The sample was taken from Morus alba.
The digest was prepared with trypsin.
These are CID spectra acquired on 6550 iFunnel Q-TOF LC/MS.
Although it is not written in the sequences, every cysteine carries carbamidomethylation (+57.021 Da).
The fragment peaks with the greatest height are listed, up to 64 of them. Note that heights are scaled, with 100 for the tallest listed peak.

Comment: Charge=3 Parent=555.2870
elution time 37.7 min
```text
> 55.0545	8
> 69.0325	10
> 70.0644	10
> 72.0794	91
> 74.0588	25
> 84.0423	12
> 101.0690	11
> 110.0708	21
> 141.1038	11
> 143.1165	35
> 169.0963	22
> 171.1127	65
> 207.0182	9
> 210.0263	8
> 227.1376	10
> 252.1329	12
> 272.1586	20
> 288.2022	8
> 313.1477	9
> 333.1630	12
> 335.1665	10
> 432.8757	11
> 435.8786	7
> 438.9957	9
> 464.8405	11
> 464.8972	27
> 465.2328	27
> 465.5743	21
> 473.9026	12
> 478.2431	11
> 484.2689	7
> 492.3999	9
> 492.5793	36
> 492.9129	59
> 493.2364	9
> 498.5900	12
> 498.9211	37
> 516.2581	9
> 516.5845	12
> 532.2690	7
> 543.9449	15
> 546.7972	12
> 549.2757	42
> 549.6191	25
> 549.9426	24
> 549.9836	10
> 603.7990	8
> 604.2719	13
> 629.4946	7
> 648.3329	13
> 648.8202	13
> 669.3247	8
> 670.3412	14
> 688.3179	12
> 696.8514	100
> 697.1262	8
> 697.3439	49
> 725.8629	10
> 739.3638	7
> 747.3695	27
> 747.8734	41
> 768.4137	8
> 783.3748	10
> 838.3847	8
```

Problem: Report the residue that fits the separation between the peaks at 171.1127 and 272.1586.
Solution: Measured gap 101.0459 versus residue mass 101.0477: a match to threonine (T).

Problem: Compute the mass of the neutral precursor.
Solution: Neutral mass = 3 × (m/z − 1.00728) = 1662.839 Da.

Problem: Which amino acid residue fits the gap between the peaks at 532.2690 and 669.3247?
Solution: Peak-to-peak difference 137.0557; matches histidine (H), residue mass 137.0589.

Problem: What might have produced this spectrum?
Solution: {"VATPAQAQEVHDELR": "very strong, 99%"}

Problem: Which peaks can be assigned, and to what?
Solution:
70.06 → P immonium
72.08 → V immonium
74.06 → T immonium
110.07 → H immonium
143.12 → a2
169.10 → internal-PA
171.11 → b2
272.16 → b3
288.20 → y2
335.17 → y5++
464.90 → y12+++
465.23 → y12+++ isotope
532.27 → y4
549.28 → prec-H2O+++
549.62 → prec-NH3+++
603.80 → y10-H2O++
648.33 → y11++
669.32 → y5
696.85 → y12++
747.37 → y13++
747.87 → y13++ isotope
768.41 → y6